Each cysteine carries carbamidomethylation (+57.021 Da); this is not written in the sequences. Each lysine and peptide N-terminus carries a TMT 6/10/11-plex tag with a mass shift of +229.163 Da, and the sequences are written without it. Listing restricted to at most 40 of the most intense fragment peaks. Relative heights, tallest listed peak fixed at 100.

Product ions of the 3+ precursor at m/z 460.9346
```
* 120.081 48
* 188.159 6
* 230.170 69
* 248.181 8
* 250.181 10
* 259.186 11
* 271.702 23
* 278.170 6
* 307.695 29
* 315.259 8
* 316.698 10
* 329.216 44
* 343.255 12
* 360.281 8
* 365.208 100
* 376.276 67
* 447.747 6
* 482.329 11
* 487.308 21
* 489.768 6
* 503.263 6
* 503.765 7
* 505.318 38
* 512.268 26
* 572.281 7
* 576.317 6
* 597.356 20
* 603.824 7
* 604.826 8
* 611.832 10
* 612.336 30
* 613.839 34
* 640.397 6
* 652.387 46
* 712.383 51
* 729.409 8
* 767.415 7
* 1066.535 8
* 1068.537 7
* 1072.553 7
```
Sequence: LRDDFEK 99%
Calculated monoisotopic mass: 1379.7815 Da
Error: +0.4 ppm
Share of listed intensity explained: 66%
Cleavages seen: 6 of 6
Protein: Thyroid hormone receptor-associated protein 3 (THRAP3, Q9Y2W1)
Location: 414-420
Organism: Homo sapiens
Measured neutral mass: 1379.782 Da
Annotated peaks: {"immonium F": 120.081, "tag ion": 230.170, "b2^2": 250.181, "b3^2": 307.695, "a1": 315.259, "b1": 343.255, "b4^2": 365.208, "y1": 376.276, "b2-NH3": 482.329, "y2-H2O": 487.308, "b6^2": 503.263, "b6^2+i": 503.765, "y2": 505.318, "b3-NH3": 597.356, "y3": 652.387, "b4-NH3": 712.383, "b4": 729.409, "y4": 767.415}

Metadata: Taxon: Homo sapiens. Conditions of this sample: material: lung tissue; clinical group: never-smoker lung adenocarcinoma without EGFR or ALK alteration; extract: tryptic peptides, high-pH reversed-phase fraction, global proteome; fraction: 15. The protein sample was treated with trypsin for digestion. Spectra were recorded on Q Exactive using HCD fragmentation.